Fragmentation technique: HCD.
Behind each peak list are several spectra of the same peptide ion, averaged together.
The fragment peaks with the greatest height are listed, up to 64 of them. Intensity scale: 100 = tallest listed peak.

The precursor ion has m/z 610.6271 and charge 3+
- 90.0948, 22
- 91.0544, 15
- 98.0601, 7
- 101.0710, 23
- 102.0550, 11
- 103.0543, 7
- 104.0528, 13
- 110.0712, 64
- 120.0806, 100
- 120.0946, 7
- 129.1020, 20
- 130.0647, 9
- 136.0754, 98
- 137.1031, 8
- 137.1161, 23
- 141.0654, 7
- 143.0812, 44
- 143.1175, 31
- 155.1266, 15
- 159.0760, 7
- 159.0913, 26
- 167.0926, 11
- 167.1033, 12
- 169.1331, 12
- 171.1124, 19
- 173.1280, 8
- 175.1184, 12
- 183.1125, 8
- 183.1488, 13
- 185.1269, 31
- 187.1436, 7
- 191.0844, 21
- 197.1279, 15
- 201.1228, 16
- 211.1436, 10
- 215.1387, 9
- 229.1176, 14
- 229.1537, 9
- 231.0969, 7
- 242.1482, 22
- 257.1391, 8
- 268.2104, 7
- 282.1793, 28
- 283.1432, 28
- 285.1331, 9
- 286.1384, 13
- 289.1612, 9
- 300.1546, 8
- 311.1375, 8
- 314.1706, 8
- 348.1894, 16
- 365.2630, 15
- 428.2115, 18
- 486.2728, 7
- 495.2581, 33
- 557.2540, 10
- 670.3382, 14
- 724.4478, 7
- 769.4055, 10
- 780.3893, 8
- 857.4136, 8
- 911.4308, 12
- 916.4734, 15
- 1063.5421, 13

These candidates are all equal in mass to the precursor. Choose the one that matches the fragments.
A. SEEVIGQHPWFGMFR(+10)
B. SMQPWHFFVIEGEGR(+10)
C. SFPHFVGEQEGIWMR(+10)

B, sequence SMQPWHFFVIEGEGR(+10).

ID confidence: confident
Identified fragments: 101.07 (imm Q); 102.06 (imm E); 104.05 (imm M); 110.07 (imm H); 120.08 (imm F); 159.09 (imm W); 185.13 (y1); 191.08 (a2); 242.15 (y2); 300.15 (internal IEG); 428.21 (y4); 557.25 (y5); 670.34 (y6); 769.41 (y7); 916.47 (y8); 1063.54 (y9)